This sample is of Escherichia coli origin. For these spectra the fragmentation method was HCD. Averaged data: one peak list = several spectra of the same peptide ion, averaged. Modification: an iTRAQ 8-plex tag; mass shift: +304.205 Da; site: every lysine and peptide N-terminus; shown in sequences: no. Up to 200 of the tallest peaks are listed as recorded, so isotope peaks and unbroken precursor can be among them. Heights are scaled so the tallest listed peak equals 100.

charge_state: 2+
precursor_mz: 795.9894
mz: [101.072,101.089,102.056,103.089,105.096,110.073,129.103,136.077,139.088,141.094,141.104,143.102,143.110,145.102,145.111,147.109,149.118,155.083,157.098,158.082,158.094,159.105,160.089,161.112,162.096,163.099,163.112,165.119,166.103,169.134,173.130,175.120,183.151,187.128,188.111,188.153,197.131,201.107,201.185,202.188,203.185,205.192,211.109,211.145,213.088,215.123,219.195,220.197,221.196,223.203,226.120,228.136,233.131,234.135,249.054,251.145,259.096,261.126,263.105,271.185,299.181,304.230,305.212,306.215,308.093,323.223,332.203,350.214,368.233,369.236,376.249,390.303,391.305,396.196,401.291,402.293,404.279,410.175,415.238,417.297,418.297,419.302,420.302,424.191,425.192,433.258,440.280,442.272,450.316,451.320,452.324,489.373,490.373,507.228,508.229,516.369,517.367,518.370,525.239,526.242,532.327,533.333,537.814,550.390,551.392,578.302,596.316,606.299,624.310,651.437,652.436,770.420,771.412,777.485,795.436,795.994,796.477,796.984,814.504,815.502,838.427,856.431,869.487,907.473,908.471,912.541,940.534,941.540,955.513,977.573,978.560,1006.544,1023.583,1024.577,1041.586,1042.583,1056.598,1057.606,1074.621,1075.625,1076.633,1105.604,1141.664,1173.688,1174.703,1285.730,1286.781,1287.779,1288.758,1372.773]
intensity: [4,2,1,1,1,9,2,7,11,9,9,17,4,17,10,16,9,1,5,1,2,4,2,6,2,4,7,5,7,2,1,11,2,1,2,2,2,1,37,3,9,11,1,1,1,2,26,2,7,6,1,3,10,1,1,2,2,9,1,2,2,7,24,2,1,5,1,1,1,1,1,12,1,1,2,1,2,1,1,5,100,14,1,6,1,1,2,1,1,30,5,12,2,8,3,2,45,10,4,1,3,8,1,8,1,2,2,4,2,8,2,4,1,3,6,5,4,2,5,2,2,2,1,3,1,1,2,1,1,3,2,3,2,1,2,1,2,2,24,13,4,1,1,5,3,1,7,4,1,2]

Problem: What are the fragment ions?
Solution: 451.320 is y1 +K, 550.390 is y2 +V, 651.437 is y3 +T, 814.504 is y4 +Y, 977.573 is y5 +Y, 1074.621 is y6 +P, 537.814 is y6^2+, 1173.688 is y7 +V, 418.297 is b1 +L, 517.367 is b2 +V, 777.485 is b4 +PY, 1041.586 is b6 +YT, 1056.598 is y6-H2O, 1023.583 is b6-H2O, 390.303 is a1, 489.373 is a2, 795.994 is p^2+, 424.191 is internal-PYY, 525.239 is internal-PYYT, 624.310 is internal-PYYTV, 136.077 is imm Y, 305.212 is cleaved tag, 306.215 is cleaved tag M+1, 391.305 is a1 M+1, 419.302 is b1 M+1, 420.302 is b1 M+2, 425.192 is internal-PYY M+1, 452.324 is y1 M+1, 490.373 is a2 M+1, 518.370 is b2 M+1, 526.242 is internal-PYYT M+1, 551.392 is y2 M+1, 652.436 is y3 M+1, 815.502 is y4 M+1, 1024.577 is b6-H2O M+1, 1042.583 is b6 M+1, 1057.606 is y6-H2O M+1, 1075.625 is y6 M+1, 1076.633 is y6 M+2, 1174.703 is y7 M+1

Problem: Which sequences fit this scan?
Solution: LVPYYTVK - almost certain

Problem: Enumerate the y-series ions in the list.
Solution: y1, y2, y3, y4, y5, y6 and y7.

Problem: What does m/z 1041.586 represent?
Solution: mz=1041.586; ion=b6; description=the first 6 residues (LVPYYT), charge 1+